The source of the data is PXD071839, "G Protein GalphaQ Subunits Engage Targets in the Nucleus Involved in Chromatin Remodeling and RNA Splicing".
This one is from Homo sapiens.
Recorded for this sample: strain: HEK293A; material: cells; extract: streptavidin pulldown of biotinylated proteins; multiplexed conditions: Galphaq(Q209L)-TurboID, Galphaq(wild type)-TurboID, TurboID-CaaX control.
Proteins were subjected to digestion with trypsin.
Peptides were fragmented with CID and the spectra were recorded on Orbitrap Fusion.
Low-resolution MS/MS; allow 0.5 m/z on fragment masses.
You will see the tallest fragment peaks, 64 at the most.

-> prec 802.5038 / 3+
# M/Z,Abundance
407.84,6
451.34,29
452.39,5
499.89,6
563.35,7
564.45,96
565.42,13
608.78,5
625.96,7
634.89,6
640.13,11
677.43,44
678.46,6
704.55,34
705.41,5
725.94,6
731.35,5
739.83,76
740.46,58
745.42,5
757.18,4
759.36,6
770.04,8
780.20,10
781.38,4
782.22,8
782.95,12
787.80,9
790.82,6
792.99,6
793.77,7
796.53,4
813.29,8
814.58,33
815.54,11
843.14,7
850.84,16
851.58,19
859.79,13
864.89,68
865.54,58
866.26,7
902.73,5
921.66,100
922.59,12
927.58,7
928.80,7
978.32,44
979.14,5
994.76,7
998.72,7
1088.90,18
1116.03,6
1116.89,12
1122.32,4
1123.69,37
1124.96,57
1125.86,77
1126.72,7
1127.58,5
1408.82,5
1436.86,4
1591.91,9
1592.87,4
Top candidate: [TMTpro]-LK[TMTpro]GSGNLEAIHIIK[TMTpro] (confident, 99%)
Precursor mass error: -3.8 ppm | Backbone bonds with an ion: 7 of 13 | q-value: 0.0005 | Protein match: T-complex protein 1 subunit beta (CCT2, P78371) | Residues: 190-203 | Protein's organism: Homo sapiens
Annotated peaks:
407.84	y4²⁺
451.34	y1
452.39	y1 M+1
499.89	y6²⁺
564.45	y2
565.42	y2 M+1
640.13	b7²⁺
677.43	y3
678.46	y3 M+1
704.55	b8²⁺
739.83	b9²⁺
787.80	b10-H2O²⁺
814.58	y4
815.54	y4 M+1
864.89	b11²⁺
921.66	b12²⁺
927.58	y5
978.32	b13²⁺
998.72	y6
1591.91	b10
1592.87	b10 M+1